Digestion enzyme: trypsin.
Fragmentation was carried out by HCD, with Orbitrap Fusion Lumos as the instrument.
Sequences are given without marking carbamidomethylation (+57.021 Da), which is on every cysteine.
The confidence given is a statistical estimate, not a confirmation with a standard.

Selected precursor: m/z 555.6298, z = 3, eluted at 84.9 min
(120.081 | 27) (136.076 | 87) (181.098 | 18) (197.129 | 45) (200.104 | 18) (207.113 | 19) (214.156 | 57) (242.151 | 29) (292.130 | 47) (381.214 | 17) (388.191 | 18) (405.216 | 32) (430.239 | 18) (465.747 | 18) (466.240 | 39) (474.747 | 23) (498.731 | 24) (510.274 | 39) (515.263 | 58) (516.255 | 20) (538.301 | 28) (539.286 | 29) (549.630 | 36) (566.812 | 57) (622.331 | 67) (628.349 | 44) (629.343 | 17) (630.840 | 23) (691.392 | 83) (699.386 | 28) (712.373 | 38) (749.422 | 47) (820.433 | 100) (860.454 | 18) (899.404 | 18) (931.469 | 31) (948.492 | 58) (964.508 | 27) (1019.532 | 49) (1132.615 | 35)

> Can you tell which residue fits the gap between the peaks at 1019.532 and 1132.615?
Taking the difference yields 113.083, in agreement with leucine or isoleucine (L/I), residue mass 113.084.

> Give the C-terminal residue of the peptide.
K (lysine).

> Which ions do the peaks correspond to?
{"y6": 691.392, "y7 +E": 820.433, "y8 +Q": 948.492, "y8^2+": 474.747, "y9 +A": 1019.532, "y9^2+": 510.274, "y10 +L": 1132.615, "y10^2+": 566.812, "y11^2+ +Q": 630.840, "y12^2+ +Y": 712.373, "b2 +QL": 242.151, "b3 +Y": 405.216, "y8-17": 931.469, "y8-18^2+": 465.747, "y8-17^2+": 466.240, "y11-17^2+": 622.331, "b3-17": 388.191, "b4-18": 515.263, "b5-18": 628.349, "b6-18": 699.386, "a2": 214.156, "precursor-18^3+": 549.630, "int. AQ": 200.104, "int. YQ": 292.130, "immonium F": 120.081, "immonium Y": 136.076}

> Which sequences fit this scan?
QLYQLAQEGFRPSK
Est. probability: 0.99

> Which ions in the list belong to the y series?
y6, y7, y8, y9, y10, y11 and y12.

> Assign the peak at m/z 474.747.
m/z 474.747, ion y8^2+, the last 8 residues (QEGFRPSK), charge 2+.